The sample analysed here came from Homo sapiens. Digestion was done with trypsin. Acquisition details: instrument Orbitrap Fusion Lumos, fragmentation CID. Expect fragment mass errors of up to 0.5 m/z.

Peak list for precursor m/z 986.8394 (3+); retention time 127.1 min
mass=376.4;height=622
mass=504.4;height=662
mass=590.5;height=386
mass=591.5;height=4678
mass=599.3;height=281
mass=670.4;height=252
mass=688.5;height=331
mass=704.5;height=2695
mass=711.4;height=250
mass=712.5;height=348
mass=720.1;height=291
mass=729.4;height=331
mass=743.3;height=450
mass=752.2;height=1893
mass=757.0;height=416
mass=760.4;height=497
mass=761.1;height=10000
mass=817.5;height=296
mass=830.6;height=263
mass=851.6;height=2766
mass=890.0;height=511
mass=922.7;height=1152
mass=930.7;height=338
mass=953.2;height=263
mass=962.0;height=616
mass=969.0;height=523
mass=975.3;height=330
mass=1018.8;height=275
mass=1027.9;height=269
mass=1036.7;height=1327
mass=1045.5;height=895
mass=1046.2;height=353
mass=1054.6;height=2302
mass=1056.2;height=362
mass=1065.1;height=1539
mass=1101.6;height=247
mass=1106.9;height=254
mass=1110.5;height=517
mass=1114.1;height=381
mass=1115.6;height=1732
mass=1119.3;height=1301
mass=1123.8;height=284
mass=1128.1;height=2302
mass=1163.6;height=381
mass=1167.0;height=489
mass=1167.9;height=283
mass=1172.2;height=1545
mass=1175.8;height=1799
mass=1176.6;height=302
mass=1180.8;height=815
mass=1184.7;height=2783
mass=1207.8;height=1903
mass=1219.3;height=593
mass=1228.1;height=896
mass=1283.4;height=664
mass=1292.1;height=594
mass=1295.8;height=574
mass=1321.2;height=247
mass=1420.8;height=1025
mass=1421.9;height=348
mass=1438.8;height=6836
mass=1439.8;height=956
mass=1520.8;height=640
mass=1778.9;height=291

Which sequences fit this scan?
{"TSENLALTGVDHSLPQDGSNAFISQK(+229.16)": "99%"}

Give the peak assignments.
y12^2+ (761.1) | b14 (1438.8) | y3 (591.5) | b23^2+ (1184.7) | y5 (851.6) | y4 (704.5) | b21^2+ (1054.6) | b22^2+ (1128.1) | y21^2+ (1207.8) | b23-18^2+ (1175.8) | y19^2+ (1115.6) | y20^2+ (1172.2) | y18^2+ (1065.1) | y7 or y17^2+ (1036.7) | b22-18^2+ (1119.3) | y6 (922.7) | b14 isotope (1439.8) | b24^2+ (1228.1) | b21-18^2+ (1045.5) | y9 (1180.8) | y2 (504.4) | y12 (1520.8) | y1 (376.4) | b19^2+ (962.0) | b25^2+ (1292.1) | b24-18^2+ (1219.3) | y10 (1295.8) | b17^2+ (890.0) | y18-18^2+ (1056.2) | b7 (729.4) | y13^2+ (817.5) | b14^2+ (720.1) | b17 (1778.9) | y8 (1123.8) | b6-17 (599.3) | b8 (830.6) | b11 (1101.6) | y23^2+ (1321.2)

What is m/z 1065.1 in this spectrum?
The peak at m/z 1065.1 comes from y18^2+, that is, the last 18 residues (GVDHSLPQDGSNAFISQK), charge 2+.

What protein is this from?
Cyclin-T1 (CCNT1, O60563), residues 351 to 376.

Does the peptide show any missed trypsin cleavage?
None.